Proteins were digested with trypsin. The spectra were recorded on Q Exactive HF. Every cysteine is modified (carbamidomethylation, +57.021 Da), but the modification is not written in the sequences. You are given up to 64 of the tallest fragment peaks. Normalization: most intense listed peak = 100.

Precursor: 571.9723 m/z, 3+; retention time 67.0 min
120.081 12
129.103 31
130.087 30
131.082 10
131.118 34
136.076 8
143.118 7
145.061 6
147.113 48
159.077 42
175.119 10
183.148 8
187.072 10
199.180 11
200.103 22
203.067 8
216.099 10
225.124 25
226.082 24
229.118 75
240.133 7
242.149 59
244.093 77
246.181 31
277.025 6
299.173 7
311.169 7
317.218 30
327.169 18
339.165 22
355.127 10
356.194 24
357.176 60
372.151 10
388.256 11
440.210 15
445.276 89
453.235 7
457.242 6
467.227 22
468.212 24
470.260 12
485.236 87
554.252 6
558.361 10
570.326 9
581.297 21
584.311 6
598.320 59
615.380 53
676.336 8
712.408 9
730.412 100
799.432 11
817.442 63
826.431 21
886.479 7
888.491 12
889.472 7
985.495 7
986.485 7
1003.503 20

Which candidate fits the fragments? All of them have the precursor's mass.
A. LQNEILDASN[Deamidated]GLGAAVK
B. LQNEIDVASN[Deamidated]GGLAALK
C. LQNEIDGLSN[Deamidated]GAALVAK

Option A.

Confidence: near certain, 99%
Annotated peaks:
129.103,y1-H2O
130.087,y1-NH3
131.082,AS-CO internal
147.113,y1
159.077,AS internal
187.072,DA internal
200.103,GAA internal
203.067,SN[Deamidated] internal
216.099,NE-CO internal
225.124,b2-NH3
226.082,NE-H2O internal
229.118,LD internal
242.149,b2
244.093,NE internal
246.181,y2
299.173,GLGA internal
317.218,y3
339.165,b3-NH3
356.194,b3
357.176,NEI internal
372.151,QNE internal
388.256,y4
445.276,y5
457.242,a4
467.227,b4-H2O
468.212,b4-NH3
470.260,NEIL internal
485.236,b4
558.361,y6
570.326,a5
581.297,b5-NH3
598.320,b5
615.380,y7
730.412,y8
799.432,y9-H2O
817.442,y9
826.431,b7
985.495,y11-H2O
986.485,y11-NH3
1003.503,y11